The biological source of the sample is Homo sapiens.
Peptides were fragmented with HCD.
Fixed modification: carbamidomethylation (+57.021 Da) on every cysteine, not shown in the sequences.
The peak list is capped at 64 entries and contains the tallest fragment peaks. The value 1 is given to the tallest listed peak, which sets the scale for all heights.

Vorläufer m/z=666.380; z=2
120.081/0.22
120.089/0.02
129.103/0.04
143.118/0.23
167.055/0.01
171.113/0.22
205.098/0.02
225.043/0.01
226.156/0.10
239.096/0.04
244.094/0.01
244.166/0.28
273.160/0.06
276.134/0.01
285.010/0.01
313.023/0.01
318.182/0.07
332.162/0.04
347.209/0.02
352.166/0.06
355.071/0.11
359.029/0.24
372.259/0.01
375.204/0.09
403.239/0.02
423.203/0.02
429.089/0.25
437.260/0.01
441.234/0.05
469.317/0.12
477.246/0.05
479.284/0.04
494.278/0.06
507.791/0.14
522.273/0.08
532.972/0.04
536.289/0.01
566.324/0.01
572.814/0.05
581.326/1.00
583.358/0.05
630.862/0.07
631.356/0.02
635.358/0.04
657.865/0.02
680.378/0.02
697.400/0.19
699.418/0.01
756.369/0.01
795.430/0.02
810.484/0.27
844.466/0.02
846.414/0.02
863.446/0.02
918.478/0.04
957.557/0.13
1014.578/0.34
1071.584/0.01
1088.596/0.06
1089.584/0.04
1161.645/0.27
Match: AVFGFINNPKPK
Match probability: 99%
Modifications: none; Molecular formula: C64H98N16O15; Monoisotopic mass: 1330.7398 Da; Intensity explained: 79%; Backbone bonds with an ion: 10 of 11; Source protein: Torsin-1A (TOR1A, O14656); Location: 82-93; Residues the ladder does not order: P11-K12
Peaks accounted for:
* 120.081 = F immonium
* 129.103 = y1-H2O
* 143.118 = a2
* 171.113 = b2
* 205.098 = internal FG
* 226.156 = y2-H2O
* 244.166 = y2
* 318.182 = b3
* 347.209 = a4
* 352.166 = internal FGF
* 372.259 = y3
* 375.204 = b4
* 469.317 = y4
* 479.284 = y8(2+)
* 494.278 = a5
* 507.791 = y9(2+)
* 522.273 = b5
* 536.289 = b10-NH3(2+)
* 572.814 = y10-NH3(2+)
* 581.326 = y10(2+)
* 583.358 = y5
* 630.862 = y11(2+)
* 635.358 = b6
* 657.865 = parent-NH3(2+)
* 680.378 = y6-NH3
* 697.400 = y6
* 810.484 = y7
* 846.414 = b8-NH3
* 863.446 = b8
* 957.557 = y8
* 1014.578 = y9
* 1088.596 = b10
* 1161.645 = y10